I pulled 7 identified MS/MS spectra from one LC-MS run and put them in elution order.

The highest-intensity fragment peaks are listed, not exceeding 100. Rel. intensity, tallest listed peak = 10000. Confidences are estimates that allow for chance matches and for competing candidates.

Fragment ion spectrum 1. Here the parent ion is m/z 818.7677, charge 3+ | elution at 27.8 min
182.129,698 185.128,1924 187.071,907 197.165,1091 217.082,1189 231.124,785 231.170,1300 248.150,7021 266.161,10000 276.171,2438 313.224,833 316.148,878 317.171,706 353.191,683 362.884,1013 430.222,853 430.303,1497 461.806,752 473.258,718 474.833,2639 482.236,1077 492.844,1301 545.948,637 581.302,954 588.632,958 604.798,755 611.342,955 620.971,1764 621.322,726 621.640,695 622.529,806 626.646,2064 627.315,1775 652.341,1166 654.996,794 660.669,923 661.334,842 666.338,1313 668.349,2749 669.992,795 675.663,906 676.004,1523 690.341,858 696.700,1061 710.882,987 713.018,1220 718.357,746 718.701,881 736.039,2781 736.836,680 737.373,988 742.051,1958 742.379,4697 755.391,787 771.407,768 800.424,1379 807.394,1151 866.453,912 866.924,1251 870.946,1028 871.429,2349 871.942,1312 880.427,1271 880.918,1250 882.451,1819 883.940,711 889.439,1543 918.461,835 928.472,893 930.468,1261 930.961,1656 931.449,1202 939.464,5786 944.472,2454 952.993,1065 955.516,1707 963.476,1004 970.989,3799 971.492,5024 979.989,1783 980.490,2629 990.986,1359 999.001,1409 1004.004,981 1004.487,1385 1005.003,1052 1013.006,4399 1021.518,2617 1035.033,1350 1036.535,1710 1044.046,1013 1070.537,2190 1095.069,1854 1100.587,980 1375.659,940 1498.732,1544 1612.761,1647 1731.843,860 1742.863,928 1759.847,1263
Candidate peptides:
#1 HKSEVAHRFKDLGEENFKALV (very strong, 99%)
Peak annotations: 231.17 is y2, 248.15 is b2-18, 266.16 is b2, 313.22 is internal KAL, 316.15 is internal SEV, 353.19 is b3, 430.30 is y4, 473.26 is b8^2+, 482.24 is b4, 581.30 is b5, 652.34 is b6, 668.35 is b11^2+, 882.45 is b15^2+, 928.47 is b8-17, 930.47 is b16-18^2+, 930.96 is b16-17^2+, 939.46 is b16^2+, 1004.00 is b17-18^2+, 1004.49 is b17-17^2+, 1013.01 is b17^2+, 1095.07 is y19^2+

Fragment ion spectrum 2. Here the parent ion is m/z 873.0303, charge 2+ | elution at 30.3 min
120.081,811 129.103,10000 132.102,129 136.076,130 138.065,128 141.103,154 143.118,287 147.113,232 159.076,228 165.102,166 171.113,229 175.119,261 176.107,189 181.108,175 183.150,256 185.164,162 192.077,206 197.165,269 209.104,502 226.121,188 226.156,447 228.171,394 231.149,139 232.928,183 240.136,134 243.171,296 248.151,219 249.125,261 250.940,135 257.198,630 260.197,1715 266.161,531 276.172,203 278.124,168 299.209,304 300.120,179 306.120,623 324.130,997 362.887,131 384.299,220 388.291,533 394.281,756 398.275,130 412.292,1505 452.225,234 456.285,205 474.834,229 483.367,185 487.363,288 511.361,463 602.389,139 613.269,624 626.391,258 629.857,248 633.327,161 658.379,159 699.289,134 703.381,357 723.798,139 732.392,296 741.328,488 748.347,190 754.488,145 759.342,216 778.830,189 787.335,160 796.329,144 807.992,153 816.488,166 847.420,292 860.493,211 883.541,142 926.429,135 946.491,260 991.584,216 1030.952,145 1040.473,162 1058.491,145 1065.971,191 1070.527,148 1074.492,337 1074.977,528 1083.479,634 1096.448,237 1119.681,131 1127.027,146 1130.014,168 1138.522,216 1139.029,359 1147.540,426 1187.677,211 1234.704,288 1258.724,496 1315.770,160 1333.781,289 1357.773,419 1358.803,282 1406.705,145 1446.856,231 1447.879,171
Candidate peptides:
#1 GLKLVDKFLEDVKKL (very strong, 99%)
Peak annotations: 120.08 is imm. F, 132.10 is y1, 143.12 is a2, 171.11 is b2, 243.17 is y2-17, 260.20 is y2, 299.21 is b3, 384.30 is a4, 388.29 is y3, 394.28 is b4-18, 412.29 is b4, 456.29 is internal KLVD, 483.37 is a5, 487.36 is y4, 511.36 is b5, 602.39 is y5, 626.39 is b6, 629.86 is b11^2+, 658.38 is y11-18^2+, 754.49 is b7, 883.54 is b8-18, 991.58 is y8, 1119.68 is y9, 1234.70 is y10, 1315.77 is y11-18, 1333.78 is y11, 1357.77 is b12, 1446.86 is y12

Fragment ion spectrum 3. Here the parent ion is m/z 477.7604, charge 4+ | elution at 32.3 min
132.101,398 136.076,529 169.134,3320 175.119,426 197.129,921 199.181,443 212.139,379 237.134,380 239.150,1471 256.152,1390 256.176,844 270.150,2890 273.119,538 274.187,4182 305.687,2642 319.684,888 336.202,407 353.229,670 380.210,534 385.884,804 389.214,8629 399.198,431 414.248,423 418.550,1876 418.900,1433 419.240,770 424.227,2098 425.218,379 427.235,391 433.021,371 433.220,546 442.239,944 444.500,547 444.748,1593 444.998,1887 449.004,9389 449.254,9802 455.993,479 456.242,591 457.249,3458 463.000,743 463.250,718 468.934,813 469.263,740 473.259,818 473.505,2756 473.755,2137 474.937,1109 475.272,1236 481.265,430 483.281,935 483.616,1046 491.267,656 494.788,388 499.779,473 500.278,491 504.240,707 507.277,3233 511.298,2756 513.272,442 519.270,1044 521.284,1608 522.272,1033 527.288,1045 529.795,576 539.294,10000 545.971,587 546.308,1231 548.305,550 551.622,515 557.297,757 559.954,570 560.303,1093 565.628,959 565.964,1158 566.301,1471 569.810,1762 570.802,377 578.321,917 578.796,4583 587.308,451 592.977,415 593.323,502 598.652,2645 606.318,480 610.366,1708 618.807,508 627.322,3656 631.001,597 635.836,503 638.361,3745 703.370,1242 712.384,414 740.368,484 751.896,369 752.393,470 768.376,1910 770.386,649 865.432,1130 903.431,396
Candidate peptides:
#1 PVRGEVPPRYPRDVRD (very strong, 99%)
Peak annotations: 136.08 is imm. Y, 169.13 is a2, 197.13 is b2, 256.18 is internal VR, 270.15 is b5^2+, 273.12 is y2-17, 319.68 is b6^2+, 336.20 is b3-17, 353.23 is b3, 389.21 is y3, 424.23 is y10^3+, 442.24 is internal VRGE, 457.25 is y11^3+, 468.93 is b12^3+, 473.26 is precursor-18^4+, 473.51 is precursor-17^4+, 473.76 is precursor-17^4+ 13C, 494.79 is b9^2+, 504.24 is y4, 507.28 is b13^3+, 511.30 is a5, 519.27 is y13^3+, 521.28 is b5-18, 522.27 is b5-17, 539.29 is b5, 578.80 is y9-17^2+, 587.31 is y9^2+, 610.37 is a6, 627.32 is y10-17^2+, 635.84 is y10^2+, 638.36 is b6, 740.37 is y6-17, 751.90 is b13-17^2+, 752.39 is b13-17^2+ 13C, 903.43 is y7-17

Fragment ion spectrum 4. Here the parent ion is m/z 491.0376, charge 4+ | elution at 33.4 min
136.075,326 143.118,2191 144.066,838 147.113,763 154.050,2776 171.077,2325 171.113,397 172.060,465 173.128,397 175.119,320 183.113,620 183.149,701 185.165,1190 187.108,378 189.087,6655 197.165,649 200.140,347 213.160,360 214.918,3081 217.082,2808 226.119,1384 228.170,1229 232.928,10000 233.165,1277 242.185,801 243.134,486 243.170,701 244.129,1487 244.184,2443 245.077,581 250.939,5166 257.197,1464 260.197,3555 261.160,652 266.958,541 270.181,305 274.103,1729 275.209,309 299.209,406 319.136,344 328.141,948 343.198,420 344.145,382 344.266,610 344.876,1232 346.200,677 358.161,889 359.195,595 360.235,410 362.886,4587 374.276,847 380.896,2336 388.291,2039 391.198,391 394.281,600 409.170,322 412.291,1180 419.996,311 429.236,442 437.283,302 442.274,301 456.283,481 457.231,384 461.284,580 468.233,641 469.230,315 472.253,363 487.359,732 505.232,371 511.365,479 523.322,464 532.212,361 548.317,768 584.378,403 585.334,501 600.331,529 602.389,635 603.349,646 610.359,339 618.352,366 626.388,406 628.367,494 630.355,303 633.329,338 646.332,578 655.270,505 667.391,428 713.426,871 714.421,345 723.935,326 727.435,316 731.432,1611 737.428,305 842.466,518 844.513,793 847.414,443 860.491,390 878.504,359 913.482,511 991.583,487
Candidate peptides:
#1 SEGLKLVDKFLEDVKKL (very strong, 99%)
Peak annotations: 189.09 is a2, 217.08 is b2, 242.19 is y2-18, 243.17 is y2-17, 244.18 is y4^2+, 260.20 is y2, 274.10 is b3, 299.21 is internal GLK, 343.20 is internal VDK, 344.15 is internal EDV, 358.16 is internal LED, 388.29 is y3, 391.20 is internal DKF, 412.29 is internal GLKL, 456.28 is internal KLVD, 457.23 is internal LEDV, 487.36 is y4, 505.23 is internal FLED, 584.38 is y5-18, 602.39 is y5, 610.36 is b6-18, 628.37 is b6, 667.39 is y11^2+, 713.43 is y6-18, 723.94 is y12^2+, 727.44 is b7, 731.43 is y6, 842.47 is b8, 844.51 is y7, 991.58 is y8

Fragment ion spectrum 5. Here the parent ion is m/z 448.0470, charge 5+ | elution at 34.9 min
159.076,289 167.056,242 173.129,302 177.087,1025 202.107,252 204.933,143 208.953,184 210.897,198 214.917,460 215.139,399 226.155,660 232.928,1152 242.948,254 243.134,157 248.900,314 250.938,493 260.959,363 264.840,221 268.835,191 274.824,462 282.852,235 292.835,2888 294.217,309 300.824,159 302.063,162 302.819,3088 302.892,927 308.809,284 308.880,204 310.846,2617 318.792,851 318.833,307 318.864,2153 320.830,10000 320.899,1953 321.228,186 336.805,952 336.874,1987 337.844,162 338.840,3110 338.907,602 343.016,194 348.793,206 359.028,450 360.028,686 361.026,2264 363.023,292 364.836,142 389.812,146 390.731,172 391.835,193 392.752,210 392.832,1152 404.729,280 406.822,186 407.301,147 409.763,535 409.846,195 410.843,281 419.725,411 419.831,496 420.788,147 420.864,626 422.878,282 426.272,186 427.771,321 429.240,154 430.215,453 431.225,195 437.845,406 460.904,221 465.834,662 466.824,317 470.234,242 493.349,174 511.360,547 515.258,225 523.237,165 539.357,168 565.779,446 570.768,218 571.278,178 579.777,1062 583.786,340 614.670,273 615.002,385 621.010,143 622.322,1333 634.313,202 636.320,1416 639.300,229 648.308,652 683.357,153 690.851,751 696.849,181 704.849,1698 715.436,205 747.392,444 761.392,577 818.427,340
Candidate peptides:
#1 LENEDRRSASLHLPKLSITG (strong, 90%)
Peak annotations: 159.08 is y2-18, 177.09 is y2, 215.14 is a2, 243.13 is b2, 470.23 is b12^3+, 570.77 is b10-18^2+, 579.78 is b10^2+, 636.32 is b11^2+, 704.85 is b12^2+, 715.44 is y7, 761.39 is b13^2+

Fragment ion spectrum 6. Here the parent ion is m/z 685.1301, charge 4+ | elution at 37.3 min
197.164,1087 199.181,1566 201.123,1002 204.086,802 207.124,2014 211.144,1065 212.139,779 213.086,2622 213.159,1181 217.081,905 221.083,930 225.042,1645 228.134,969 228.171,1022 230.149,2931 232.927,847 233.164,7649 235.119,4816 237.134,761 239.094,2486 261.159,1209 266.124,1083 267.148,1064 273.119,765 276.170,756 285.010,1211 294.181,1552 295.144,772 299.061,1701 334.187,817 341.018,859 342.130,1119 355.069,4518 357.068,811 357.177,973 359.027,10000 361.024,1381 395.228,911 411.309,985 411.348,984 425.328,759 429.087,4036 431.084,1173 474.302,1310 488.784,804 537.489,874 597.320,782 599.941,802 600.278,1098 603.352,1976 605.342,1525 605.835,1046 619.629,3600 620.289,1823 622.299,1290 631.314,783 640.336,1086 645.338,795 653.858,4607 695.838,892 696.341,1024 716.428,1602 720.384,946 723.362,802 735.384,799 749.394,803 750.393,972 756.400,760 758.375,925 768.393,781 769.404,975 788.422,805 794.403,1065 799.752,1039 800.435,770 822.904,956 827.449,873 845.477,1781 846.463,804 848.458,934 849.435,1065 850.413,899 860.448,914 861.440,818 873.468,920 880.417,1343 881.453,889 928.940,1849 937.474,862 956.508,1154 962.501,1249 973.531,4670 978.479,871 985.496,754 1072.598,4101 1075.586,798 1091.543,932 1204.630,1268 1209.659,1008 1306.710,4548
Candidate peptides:
#1 KVILGAHQEVNLEPHVQEIEVSRL (very strong, 99%)
Peak annotations: 211.14 is b2-17, 228.17 is b2, 266.12 is internal GAH, 334.19 is internal PHV, 357.18 is internal QEV, 474.30 is y4, 488.78 is b9^2+, 603.35 is y5, 605.34 is y10^2+, 645.34 is y11-17^2+, 653.86 is y11^2+, 716.43 is y6, 756.40 is b14-17^2+, 788.42 is b21^3+, 799.75 is y21^3+, 827.45 is y7-18, 845.48 is y7, 937.47 is y16-17^2+, 956.51 is y8-17, 973.53 is y8, 1072.60 is y9, 1209.66 is y10, 1306.71 is y11

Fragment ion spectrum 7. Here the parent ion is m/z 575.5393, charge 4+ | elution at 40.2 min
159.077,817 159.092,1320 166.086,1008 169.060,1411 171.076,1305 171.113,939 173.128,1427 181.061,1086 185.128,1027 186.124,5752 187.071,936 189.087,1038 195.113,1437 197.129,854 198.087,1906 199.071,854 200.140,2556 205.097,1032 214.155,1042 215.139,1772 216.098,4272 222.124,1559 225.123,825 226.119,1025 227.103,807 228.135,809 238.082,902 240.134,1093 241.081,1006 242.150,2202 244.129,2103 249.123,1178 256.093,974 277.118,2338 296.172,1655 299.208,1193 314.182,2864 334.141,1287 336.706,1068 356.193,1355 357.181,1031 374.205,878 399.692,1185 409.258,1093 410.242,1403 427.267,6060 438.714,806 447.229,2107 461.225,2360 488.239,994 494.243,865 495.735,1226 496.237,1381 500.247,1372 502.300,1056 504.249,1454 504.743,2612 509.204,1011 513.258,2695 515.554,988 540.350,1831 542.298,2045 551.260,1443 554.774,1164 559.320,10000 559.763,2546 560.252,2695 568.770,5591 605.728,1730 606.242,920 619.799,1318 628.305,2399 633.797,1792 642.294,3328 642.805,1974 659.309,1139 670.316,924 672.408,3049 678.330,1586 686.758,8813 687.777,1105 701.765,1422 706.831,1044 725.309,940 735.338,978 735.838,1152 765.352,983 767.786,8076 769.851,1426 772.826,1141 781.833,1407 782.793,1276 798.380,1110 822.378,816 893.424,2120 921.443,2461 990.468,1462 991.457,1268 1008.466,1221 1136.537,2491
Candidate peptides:
#1 KDSGRDYVSQFEGSALGKQLN (very strong, 99%)
Peak annotations: 166.09 is b3^2+, 198.09 is internal GSA-18, 216.10 is internal GSA, 226.12 is b2-18, 227.10 is b2-17, 228.14 is y2-18, 242.15 is internal ALG, 244.13 is b2, 299.21 is internal LGK, 314.18 is internal GKQ, 334.14 is internal FEG, 336.71 is y6^2+, 356.19 is y3-18, 357.18 is y3-17, 374.21 is y3, 427.27 is internal LGKQ, 461.23 is b8^2+, 495.74 is b9-18^2+, 496.24 is b9-18^2+ 13C, 502.30 is y4, 504.74 is b9^2+, 542.30 is y5-17, 559.32 is y5, 559.76 is b10-18^2+, 560.25 is b10-17^2+, 568.77 is b10^2+, 633.80 is b11-17^2+, 659.31 is b6, 672.41 is y6, 706.83 is b12^2+, 735.34 is b13^2+, 735.84 is b13^2+ 13C, 769.85 is b14-18^2+, 822.38 is b7, 921.44 is b8, 990.47 is b9-18, 991.46 is b9-17, 1008.47 is b9, 1136.54 is b10

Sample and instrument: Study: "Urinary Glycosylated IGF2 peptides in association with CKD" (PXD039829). The biological material was derived from Homo sapiens. Sample details: material: urine; method: CE-MS/MS, Orbitrap Velos, positive mode, HCD. Data were acquired on peptides that had not been treated with a protease.